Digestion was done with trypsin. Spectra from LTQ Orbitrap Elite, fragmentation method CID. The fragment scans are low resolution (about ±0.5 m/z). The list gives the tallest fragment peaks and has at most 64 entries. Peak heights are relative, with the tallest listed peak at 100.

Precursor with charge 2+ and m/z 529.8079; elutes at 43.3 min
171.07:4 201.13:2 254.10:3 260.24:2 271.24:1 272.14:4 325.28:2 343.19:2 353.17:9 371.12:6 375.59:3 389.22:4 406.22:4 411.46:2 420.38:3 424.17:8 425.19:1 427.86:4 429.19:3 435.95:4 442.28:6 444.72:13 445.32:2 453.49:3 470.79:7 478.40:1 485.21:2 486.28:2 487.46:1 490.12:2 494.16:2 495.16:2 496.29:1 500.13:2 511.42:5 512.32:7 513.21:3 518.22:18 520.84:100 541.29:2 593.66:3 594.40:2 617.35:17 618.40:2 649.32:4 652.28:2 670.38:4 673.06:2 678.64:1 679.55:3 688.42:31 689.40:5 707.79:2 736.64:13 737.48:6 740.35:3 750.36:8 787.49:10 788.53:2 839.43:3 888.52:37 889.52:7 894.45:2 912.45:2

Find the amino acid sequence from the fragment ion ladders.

The precursor, m/z 529.8079 with charge state 2+, has neutral mass 1057.601 Da.

y ions: C-terminus first, starting mass water plus a proton (19.018):
y2 260.24: +241.22 = a gap that fits K/Q + L/I (order open)
y3 389.22: +128.98 = E
y4 518.22: +129.00 = E
y5 617.35: +99.13 = V
y6 688.42: +71.07 = A
y7 787.49: +99.07 = V
y8 888.52: +101.03 = T
From the final y ion to the full peptide (MH+): 170.09 = a gap that fits A + V, or G + L/I (order open)

The b series is read from the N-terminus and starts from a proton (1.007):
b2 171.07: +170.06 = a gap that fits A + V, or G + L/I (order open)
b3 272.14: +101.07 = T
b5 442.28: +170.14 = a gap that fits A + V, or G + L/I (order open)
b6 541.29: +99.01 = V
b ion 912.45: +371.16 = an open gap
From the final b ion to the full peptide (MH+, water subtracted): 128.15 = K/Q

Across the two ladders, b 912.45 to the complement of y 260.24: 113.07 = L/I

These steps get as far as <gap 170.06>TVAVEEL(K/Q), leaving the gaps open. Each L may be isoleucine.

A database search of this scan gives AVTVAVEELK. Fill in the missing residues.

AV accounts for the 170.06 gap (calc. 170.106).
The peptide's calculated mass is 1057.602 Da.

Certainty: 0.99
Fragment assignments:
m/z 171.07: b2+
m/z 254.10: b3-H2O+
m/z 260.24: y2+
m/z 272.14: b3+
m/z 353.17: b4-H2O+
m/z 389.22: y3+
m/z 424.17: b5-H2O+
m/z 425.19: b5-H2O+ isotope
m/z 442.28: b5+
m/z 444.72: y8++
m/z 518.22: y4+
m/z 520.84: prec-H2O++
m/z 541.29: b6+
m/z 617.35: y5+
m/z 618.40: y5+ isotope
m/z 652.28: b7-H2O+
m/z 688.42: y6+
m/z 689.40: y6+ isotope
m/z 787.49: y7+
m/z 788.53: y7+ isotope
m/z 888.52: y8+
m/z 889.52: y8+ isotope
m/z 912.45: b9+